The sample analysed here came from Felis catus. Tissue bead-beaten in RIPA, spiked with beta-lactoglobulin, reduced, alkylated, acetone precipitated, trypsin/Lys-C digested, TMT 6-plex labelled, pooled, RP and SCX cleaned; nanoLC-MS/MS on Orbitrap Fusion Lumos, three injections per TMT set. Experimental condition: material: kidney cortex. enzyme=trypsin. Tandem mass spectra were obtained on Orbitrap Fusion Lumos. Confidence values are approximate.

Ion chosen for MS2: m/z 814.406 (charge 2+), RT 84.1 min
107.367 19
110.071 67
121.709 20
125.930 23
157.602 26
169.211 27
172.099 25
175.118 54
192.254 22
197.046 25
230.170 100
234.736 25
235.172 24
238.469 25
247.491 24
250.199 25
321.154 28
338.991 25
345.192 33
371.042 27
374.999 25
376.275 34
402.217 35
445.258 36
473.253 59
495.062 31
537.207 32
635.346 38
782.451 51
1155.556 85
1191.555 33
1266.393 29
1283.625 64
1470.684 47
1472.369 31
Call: (tmt)-DGAPC(cam)VFGGTVYR
Confidence: 0.90
Chemical formula: C69[13C]4H111N18[15N]O21S | Monoisotopic mass: 1626.8027 Da | Explained intensity: 41% | Source protein: CCN family member 2 (CCN2, A0ABI7XJX4) | Protein's organism: Felis catus | Measured neutral mass: 1626.797 Da | Order not fixed by the main ion series: P4-T10, V11-Y12
Matched peaks: 175.118 [y1 +R] | 1155.556 [y10] | 1283.625 [y12 +GA] | 345.192 [b1 +(tmt)-D] | 402.217 [b2 +G] | 473.253 [b3 +A] | 1191.555 [b10] | 321.154 [y2-NH3] | 445.258 [a3] | 230.170 [intact tag]